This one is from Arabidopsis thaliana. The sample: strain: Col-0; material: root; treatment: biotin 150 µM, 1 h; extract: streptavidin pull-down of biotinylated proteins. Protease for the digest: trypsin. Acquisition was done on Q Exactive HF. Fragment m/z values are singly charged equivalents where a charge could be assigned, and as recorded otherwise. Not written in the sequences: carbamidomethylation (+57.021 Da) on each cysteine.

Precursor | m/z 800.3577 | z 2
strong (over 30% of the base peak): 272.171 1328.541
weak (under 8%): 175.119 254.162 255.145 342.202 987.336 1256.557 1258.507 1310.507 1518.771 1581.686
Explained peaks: [(175.12, "y1"), (272.17, "y2"), (1258.51, "y10"), (342.20, "b3"), (1328.54, "b11"), (254.16, "y2-H2O"), (255.15, "y2-NH3")]
Interpretation: IVEYVPENSCDPR, carrying a sodium ion in place of a proton (+21.982 Da) at an undetermined site [possible]
Observed mass: 1598.701 Da